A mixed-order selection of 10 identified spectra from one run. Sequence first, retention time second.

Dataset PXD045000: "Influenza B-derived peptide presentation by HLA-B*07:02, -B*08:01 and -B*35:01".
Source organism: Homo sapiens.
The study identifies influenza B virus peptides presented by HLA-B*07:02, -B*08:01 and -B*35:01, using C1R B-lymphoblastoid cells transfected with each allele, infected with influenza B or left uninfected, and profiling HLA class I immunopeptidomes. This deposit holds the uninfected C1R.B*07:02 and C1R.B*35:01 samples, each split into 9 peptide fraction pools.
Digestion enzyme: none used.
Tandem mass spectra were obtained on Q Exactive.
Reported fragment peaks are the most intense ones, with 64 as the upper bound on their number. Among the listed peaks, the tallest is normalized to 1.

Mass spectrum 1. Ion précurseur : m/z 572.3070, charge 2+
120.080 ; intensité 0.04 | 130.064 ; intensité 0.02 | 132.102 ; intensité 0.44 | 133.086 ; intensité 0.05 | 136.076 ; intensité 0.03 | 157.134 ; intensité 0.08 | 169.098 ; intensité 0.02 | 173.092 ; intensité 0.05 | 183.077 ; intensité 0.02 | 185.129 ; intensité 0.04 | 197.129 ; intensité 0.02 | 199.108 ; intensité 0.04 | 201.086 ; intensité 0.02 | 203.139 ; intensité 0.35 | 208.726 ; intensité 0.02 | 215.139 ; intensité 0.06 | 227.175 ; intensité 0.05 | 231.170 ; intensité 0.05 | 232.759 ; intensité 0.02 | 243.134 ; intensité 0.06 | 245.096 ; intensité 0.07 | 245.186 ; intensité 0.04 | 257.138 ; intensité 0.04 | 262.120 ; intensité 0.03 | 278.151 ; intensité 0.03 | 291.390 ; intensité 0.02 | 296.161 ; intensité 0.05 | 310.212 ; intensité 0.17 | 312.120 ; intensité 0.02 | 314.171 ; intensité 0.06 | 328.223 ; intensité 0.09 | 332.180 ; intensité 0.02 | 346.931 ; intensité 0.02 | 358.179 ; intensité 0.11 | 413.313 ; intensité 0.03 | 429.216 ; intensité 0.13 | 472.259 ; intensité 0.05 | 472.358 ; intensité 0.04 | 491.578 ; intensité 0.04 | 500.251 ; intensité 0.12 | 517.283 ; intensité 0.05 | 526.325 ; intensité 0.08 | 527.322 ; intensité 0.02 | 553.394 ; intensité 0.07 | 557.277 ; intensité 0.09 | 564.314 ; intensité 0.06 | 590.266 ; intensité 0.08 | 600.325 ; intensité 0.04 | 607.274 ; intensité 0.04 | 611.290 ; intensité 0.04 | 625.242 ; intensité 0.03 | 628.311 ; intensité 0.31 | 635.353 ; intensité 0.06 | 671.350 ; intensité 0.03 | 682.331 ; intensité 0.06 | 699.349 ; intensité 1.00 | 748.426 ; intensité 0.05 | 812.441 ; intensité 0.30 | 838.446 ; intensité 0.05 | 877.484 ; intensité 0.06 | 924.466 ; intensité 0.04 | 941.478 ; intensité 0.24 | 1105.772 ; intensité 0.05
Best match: APM(+15.99)LAQALEAL 0.99
Marked peaks:
* 132.10 = y1
* 203.14 = y2
* 332.18 = y3
* 169.10 = b2
* 429.22 = b4
* 500.25 = b5
* 628.31 = b6
* 699.35 = b7
* 812.44 = b8
* 941.48 = b9
* 185.13 = y2-H2O
* 314.17 = y3-H2O
* 564.31 = b6-CH4SO
* 611.29 = b6-NH3
* 635.35 = b7-CH4SO
* 682.33 = b7-NH3
* 472.26 = a5
* 671.35 = a7
* 173.09 = int. EA-CO
* 183.08 = int. EA-H2O
* 201.09 = int. EA
* 215.14 = int. LE-CO
* 243.13 = int. LE
* 245.10 = int. PM(+15.99)
* 358.18 = int. PM(+15.99)L
* 557.28 = int. PM(+15.99)LAQ
RT: 72.2 min

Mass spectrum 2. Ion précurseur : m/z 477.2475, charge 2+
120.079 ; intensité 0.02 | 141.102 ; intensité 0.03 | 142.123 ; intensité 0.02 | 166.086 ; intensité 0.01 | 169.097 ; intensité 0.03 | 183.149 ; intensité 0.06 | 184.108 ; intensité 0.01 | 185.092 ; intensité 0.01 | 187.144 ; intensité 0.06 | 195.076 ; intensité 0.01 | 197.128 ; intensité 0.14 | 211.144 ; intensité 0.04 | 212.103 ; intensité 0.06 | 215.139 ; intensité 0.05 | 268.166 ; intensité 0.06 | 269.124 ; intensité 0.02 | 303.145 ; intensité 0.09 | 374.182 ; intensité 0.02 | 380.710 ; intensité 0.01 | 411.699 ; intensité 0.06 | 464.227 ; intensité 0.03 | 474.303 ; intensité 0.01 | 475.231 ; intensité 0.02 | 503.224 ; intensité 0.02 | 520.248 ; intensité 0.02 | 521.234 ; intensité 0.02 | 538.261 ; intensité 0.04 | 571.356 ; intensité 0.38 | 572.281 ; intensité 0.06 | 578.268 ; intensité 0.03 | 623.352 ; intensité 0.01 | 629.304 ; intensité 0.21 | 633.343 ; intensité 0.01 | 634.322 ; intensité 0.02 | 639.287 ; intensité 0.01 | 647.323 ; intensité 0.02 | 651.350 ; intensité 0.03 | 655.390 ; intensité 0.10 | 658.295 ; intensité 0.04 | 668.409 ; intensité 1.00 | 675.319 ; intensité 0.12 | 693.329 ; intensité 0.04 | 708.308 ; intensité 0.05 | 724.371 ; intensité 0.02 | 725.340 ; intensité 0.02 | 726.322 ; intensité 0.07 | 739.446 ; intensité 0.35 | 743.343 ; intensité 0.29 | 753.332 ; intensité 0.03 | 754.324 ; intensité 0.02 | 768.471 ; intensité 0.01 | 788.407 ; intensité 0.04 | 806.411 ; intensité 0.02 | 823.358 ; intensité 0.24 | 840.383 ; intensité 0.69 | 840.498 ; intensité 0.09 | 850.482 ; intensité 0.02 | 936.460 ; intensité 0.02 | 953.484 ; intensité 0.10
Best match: LPNGPTAHF 0.98
Marked peaks:
* 166.09 = y1
* 303.15 = y2
* 374.18 = y3
* 475.23 = y4
* 572.28 = y5
* 629.30 = y6
* 743.34 = y7
* 211.14 = b2
* 651.35 = b7
* 788.41 = b8
* 725.34 = y7-H2O
* 726.32 = y7-NH3
* 411.70 = y8-H2O++
* 633.34 = b7-H2O
* 634.32 = b7-NH3
* 183.15 = a2
* 623.35 = a7
* 953.48 = parent
* 269.12 = int. PNG
* 538.26 = int. PNGPTA
* 120.08 = immonium F
RT: 35.6 min

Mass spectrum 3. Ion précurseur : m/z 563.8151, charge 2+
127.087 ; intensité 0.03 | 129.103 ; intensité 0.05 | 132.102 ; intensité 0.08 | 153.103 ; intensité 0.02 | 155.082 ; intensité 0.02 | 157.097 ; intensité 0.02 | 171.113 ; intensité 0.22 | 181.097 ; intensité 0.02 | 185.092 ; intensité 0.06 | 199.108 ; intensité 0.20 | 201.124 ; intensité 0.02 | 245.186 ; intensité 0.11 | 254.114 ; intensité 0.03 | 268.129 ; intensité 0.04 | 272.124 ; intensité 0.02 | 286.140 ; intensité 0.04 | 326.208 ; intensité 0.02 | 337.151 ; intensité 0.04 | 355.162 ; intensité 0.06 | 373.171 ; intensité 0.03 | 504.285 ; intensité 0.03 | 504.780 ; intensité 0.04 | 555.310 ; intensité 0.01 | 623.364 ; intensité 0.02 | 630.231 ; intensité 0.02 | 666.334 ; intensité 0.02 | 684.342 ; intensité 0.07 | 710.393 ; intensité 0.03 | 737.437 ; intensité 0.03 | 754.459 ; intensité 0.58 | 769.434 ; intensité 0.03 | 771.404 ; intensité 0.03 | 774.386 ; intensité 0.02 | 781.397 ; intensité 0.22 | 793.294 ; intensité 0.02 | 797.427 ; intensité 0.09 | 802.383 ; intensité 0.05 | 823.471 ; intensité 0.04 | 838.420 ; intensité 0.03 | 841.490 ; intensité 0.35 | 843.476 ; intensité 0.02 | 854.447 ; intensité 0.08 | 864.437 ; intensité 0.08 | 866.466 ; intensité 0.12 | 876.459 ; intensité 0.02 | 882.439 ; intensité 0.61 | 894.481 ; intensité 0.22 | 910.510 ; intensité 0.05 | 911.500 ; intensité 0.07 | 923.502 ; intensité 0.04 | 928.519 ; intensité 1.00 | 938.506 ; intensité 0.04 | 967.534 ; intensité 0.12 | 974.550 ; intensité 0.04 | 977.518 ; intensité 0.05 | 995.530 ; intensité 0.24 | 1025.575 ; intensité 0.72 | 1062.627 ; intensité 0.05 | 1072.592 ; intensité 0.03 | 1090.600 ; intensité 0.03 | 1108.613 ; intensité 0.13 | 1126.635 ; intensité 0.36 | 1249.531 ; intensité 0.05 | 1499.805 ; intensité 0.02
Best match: TPSSPRAGQLL 0.99
Marked peaks:
* 132.10 = y1
* 245.19 = y2
* 754.46 = y7
* 841.49 = y8
* 928.52 = y9
* 1025.58 = y10
* 199.11 = b2
* 286.14 = b3
* 373.17 = b4
* 882.44 = b9
* 995.53 = b10
* 737.44 = y7-NH3
* 823.47 = y8-H2O
* 910.51 = y9-H2O
* 911.50 = y9-NH3
* 504.29 = y10-H2O++
* 504.78 = y10-NH3++
* 181.10 = b2-H2O
* 268.13 = b3-H2O
* 355.16 = b4-H2O
* 864.44 = b9-H2O
* 977.52 = b10-H2O
* 171.11 = a2
* 854.45 = a9
* 967.53 = a10
* 157.10 = int. PS-CO
* 185.09 = int. PS
* 254.11 = int. PSS-H2O
* 272.12 = int. PSS
* 623.36 = int. PRAGQL
RT: 33.6 min

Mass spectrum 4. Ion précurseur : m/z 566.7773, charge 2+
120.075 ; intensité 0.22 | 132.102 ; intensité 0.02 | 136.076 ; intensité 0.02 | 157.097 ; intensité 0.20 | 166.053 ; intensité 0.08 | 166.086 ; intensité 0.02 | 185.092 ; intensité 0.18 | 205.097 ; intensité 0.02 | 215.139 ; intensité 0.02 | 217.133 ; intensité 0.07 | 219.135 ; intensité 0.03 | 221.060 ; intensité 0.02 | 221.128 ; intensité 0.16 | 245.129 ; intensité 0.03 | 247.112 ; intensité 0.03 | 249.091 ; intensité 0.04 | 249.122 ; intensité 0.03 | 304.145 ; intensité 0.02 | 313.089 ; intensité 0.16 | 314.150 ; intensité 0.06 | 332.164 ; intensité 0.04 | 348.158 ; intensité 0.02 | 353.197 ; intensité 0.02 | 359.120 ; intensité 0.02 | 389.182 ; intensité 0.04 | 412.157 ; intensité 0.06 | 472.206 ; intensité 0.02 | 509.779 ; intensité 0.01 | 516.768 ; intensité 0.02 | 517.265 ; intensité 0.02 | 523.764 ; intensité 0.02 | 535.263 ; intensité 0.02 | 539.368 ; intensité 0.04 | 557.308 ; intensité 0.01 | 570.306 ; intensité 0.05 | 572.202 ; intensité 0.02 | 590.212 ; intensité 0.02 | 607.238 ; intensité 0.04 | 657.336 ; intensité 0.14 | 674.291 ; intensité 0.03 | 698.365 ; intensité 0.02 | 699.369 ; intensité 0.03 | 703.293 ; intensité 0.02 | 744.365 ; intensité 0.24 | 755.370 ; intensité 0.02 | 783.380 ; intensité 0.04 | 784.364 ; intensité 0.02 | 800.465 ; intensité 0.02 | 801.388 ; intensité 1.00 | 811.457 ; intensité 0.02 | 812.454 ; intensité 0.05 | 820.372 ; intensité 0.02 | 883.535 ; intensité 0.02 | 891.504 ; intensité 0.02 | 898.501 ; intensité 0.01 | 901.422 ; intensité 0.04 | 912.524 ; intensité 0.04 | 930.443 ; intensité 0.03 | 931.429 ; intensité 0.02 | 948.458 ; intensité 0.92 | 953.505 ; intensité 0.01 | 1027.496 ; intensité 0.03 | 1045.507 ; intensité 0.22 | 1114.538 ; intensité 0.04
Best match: SPFGSSFRTF 0.99
Marked peaks:
* 166.09 = y1
* 570.31 = y4
* 657.34 = y5
* 744.37 = y6
* 801.39 = y7
* 948.46 = y8
* 1045.51 = y9
* 185.09 = b2
* 332.16 = b3
* 389.18 = b4
* 249.12 = y2-H2O
* 783.38 = y7-H2O
* 784.36 = y7-NH3
* 930.44 = y8-H2O
* 931.43 = y8-NH3
* 1027.50 = y9-H2O
* 314.15 = b3-H2O
* 157.10 = a2
* 205.10 = int. FG
* 217.13 = int. PF-CO
* 245.13 = int. PF
RT: 50.5 min

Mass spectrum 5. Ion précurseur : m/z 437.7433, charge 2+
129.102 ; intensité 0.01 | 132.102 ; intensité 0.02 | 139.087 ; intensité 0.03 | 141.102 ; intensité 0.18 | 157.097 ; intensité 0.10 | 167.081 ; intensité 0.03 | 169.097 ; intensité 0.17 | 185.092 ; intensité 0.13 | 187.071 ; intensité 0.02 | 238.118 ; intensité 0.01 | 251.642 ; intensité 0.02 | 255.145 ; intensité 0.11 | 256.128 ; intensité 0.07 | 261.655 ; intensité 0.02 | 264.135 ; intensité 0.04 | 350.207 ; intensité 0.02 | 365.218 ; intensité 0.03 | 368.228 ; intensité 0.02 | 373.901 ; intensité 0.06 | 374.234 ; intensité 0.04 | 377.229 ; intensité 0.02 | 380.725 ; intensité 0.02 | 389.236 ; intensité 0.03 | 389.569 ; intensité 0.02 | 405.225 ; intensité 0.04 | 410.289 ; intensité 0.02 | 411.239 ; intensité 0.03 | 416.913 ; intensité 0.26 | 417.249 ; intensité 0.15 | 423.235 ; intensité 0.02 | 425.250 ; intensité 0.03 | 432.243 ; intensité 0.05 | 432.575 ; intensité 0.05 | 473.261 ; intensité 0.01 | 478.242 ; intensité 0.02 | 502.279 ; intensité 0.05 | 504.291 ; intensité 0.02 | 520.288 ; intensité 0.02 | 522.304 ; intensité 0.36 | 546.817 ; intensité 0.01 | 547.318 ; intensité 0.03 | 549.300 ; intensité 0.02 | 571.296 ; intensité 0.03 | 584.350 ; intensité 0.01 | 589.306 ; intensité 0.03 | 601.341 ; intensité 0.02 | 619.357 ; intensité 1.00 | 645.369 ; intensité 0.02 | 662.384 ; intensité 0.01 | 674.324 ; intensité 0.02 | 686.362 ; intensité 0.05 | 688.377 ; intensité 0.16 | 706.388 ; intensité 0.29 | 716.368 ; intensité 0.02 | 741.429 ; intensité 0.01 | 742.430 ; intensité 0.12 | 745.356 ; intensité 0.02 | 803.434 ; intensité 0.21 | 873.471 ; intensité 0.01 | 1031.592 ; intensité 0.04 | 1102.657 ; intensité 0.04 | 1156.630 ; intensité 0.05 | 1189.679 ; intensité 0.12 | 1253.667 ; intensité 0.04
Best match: APSPPGLHV 0.99
Marked peaks:
* 255.15 = y2
* 368.23 = y3
* 425.25 = y4
* 522.30 = y5
* 261.66 = y5++
* 619.36 = y6
* 706.39 = y7
* 803.43 = y8
* 169.10 = b2
* 256.13 = b3
* 688.38 = y7-H2O
* 238.12 = b3-H2O
* 141.10 = a2
* 157.10 = int. PS-CO
* 167.08 = int. PS-H2O
* 185.09 = int. PS
* 365.22 = int. PPGL
* 405.23 = int. PGLH
* 502.28 = int. PPGLH
* 549.30 = int. PSPPGL
RT: 35.1 min

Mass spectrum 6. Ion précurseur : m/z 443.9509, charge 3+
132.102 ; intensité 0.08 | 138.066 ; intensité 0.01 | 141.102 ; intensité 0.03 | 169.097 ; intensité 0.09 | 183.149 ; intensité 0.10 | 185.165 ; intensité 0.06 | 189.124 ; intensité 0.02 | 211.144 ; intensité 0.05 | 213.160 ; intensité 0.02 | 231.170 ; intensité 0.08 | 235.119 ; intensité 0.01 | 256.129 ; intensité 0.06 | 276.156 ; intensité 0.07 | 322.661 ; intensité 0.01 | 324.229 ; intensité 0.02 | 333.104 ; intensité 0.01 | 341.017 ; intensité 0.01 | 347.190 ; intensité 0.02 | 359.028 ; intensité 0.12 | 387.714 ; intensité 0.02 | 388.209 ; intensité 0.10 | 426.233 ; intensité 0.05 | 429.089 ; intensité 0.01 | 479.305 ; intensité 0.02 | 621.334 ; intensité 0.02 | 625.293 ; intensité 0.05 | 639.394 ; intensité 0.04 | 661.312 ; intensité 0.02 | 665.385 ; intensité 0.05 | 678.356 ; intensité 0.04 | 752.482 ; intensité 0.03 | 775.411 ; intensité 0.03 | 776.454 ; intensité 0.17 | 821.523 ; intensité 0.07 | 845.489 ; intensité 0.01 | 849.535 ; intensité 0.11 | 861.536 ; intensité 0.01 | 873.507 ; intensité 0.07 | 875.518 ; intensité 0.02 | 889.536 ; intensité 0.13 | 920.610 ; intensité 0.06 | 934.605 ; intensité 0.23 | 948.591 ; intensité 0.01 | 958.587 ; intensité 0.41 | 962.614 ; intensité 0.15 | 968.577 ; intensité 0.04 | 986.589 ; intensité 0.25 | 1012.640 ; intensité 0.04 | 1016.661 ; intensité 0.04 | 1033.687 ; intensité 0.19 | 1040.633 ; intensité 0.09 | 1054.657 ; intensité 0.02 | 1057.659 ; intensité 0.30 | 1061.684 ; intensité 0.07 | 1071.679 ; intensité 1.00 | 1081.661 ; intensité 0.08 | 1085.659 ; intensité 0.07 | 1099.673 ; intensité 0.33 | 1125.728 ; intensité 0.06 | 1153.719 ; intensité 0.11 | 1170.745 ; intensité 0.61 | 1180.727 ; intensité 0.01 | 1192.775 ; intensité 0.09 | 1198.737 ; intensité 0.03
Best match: HPRISGKPILVL 0.99
Marked peaks:
* 132.10 = y1
* 231.17 = y2
* 1192.78 = y11
* 235.12 = b2
* 776.45 = b7
* 873.51 = b8
* 986.59 = b9
* 1099.67 = b10
* 1198.74 = b11
* 213.16 = y2-H2O
* 968.58 = b9-H2O
* 1081.66 = b10-H2O
* 1180.73 = b11-H2O
* 1071.68 = a10
* 1170.75 = a11
RT: 34.6 min

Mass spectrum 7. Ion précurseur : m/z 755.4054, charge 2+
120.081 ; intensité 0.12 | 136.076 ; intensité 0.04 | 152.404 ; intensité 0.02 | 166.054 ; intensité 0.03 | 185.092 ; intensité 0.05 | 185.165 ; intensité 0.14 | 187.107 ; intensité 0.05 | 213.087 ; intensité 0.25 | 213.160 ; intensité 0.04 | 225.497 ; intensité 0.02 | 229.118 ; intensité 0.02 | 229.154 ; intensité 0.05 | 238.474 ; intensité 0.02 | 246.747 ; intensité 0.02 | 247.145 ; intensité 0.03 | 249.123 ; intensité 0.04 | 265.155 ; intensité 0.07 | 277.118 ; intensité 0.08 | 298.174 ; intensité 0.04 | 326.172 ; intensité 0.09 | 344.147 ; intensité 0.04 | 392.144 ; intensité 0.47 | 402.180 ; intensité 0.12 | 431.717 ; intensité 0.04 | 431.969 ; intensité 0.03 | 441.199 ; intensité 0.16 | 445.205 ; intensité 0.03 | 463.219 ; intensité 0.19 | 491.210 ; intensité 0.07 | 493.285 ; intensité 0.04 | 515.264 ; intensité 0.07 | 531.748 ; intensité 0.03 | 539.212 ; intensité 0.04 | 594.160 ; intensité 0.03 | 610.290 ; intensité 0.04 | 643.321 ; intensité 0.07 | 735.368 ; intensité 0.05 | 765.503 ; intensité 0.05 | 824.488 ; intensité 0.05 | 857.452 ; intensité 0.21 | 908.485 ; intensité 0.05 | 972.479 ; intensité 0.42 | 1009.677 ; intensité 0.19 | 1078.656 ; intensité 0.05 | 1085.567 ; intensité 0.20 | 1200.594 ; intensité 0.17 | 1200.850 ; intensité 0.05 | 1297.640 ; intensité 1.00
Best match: VLPDIDTLQIHVM(+15.99) 0.98
Marked peaks:
* 166.05 = y1
* 402.18 = y3
* 515.26 = y4
* 643.32 = y5
* 857.45 = y7
* 972.48 = y8
* 1085.57 = y9
* 1200.59 = y10
* 1297.64 = y11
* 213.16 = b2
* 908.49 = y8-CH4SO
* 185.17 = a2
* 185.09 = int. PD-CO
* 213.09 = int. PD
* 229.12 = int. DI
* 326.17 = int. LPD
* 344.15 = int. DID
* 441.20 = int. PDID
RT: 63.8 min

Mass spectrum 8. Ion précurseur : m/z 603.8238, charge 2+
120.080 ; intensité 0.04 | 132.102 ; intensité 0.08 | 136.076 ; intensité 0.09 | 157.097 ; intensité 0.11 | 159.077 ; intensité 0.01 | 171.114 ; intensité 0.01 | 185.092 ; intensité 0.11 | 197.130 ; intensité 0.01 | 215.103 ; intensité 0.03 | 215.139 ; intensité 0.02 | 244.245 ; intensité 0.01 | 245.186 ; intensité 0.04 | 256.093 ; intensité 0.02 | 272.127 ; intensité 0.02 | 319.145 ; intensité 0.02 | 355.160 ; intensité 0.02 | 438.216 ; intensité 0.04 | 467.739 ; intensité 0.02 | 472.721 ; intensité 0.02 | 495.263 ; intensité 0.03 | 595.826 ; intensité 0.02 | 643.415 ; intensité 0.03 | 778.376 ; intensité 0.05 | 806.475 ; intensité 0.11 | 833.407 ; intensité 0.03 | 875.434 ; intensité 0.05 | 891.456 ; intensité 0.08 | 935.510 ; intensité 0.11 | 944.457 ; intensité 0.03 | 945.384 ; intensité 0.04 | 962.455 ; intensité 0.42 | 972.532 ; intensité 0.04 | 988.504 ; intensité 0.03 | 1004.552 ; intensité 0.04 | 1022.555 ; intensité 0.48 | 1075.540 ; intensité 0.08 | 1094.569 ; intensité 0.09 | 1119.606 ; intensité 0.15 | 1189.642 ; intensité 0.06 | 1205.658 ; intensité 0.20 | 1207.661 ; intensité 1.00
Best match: SPSEYRLEIL 0.99
Marked peaks:
* 132.10 = y1
* 245.19 = y2
* 643.42 = y5
* 806.48 = y6
* 935.51 = y7
* 1022.56 = y8
* 1119.61 = y9
* 185.09 = b2
* 272.13 = b3
* 833.41 = b7
* 962.46 = b8
* 1075.54 = b9
* 1004.55 = y8-H2O
* 944.46 = b8-H2O
* 472.72 = b8-H2O++
* 157.10 = a2
* 136.08 = immonium Y
RT: 52.8 min

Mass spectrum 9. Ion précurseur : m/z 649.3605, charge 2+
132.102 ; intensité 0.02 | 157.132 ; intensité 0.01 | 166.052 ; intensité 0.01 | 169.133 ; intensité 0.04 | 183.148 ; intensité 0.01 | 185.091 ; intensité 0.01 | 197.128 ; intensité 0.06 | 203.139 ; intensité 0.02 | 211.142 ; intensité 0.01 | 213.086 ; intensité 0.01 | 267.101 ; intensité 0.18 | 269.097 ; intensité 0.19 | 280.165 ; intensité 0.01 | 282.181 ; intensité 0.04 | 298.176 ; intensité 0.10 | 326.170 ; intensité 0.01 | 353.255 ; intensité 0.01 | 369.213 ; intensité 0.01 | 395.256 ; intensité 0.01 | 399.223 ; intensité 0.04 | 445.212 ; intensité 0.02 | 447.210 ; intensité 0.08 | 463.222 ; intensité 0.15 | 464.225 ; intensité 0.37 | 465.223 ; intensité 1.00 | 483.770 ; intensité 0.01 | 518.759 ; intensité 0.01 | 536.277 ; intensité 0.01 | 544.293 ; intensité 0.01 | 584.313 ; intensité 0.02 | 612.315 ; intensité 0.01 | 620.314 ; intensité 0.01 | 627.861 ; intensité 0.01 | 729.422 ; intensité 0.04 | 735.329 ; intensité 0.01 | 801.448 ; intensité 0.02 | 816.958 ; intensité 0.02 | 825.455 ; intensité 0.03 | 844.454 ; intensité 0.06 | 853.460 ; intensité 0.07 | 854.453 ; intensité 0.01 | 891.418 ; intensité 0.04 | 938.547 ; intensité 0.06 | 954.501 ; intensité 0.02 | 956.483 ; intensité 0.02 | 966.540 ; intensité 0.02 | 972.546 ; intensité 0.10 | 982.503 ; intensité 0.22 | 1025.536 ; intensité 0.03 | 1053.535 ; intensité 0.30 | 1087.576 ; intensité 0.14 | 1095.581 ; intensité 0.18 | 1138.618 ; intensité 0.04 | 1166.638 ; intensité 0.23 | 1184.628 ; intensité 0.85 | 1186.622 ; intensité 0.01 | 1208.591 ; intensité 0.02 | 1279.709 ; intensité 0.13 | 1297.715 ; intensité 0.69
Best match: IPDKDRQIEAL 0.99
Marked peaks:
* 132.10 = y1
* 203.14 = y2
* 729.42 = y6
* 844.45 = y7
* 972.55 = y8
* 1087.58 = y9
* 544.29 = y9++
* 1184.63 = y10
* 211.14 = b2
* 326.17 = b3
* 853.46 = b7
* 966.54 = b8
* 483.77 = b8++
* 1095.58 = b9
* 1166.64 = b10
* 584.31 = y10-NH3++
* 183.15 = a2
* 298.18 = a3
* 825.46 = a7
* 938.55 = a8
* 1138.62 = a10
* 1297.72 = parent
* 612.32 = int. PDKDR
RT: 31.6 min

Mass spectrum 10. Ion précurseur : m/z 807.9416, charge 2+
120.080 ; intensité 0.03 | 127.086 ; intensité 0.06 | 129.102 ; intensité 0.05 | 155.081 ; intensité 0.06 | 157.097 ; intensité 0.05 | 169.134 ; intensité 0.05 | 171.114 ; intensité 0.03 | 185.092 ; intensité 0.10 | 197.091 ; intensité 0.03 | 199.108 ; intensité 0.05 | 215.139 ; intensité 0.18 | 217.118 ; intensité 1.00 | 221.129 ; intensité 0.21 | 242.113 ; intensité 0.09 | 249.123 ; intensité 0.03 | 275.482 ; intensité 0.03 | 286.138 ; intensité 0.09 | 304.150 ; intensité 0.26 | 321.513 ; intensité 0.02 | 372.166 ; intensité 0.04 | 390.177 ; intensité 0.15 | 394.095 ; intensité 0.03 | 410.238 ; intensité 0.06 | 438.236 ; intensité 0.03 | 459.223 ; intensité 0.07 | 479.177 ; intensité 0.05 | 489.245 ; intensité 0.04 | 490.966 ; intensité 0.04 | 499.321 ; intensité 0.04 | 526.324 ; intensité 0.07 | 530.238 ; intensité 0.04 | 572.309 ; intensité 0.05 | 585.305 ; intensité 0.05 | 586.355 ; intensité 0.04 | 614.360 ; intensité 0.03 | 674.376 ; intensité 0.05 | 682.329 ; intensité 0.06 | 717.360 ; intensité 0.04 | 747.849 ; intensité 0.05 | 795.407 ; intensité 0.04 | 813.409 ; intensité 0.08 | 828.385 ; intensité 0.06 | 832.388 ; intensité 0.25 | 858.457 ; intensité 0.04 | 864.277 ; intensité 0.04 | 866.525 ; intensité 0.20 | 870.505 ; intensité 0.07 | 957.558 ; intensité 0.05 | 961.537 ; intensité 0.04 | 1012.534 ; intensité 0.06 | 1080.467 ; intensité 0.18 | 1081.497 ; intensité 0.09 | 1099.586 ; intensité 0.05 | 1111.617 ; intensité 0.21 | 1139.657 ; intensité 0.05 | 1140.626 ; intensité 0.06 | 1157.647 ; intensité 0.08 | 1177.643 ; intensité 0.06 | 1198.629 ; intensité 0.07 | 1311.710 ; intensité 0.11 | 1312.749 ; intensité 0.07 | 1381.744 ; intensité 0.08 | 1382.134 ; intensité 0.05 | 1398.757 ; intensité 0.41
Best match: GPSPVFDIKAVSISPT 0.99
Marked peaks:
* 217.12 = y2
* 304.15 = y3
* 674.38 = y7
* 1177.64 = y11
* 155.08 = b2
* 242.11 = b3
* 438.24 = b5
* 585.31 = b6
* 813.41 = b8
* 1012.53 = b10
* 1111.62 = b11
* 1198.63 = b12
* 1311.71 = b13
* 1398.76 = b14
* 199.11 = y2-H2O
* 286.14 = y3-H2O
* 682.33 = b7-H2O
* 795.41 = b8-H2O
* 1381.74 = b14-NH3
* 127.09 = a2
* 410.24 = a5
* 157.10 = int. PS-CO
* 171.11 = int. AV
* 185.09 = int. PS
* 459.22 = int. PVFD
* 572.31 = int. PVFDI
* 120.08 = immonium F
RT: 61.2 min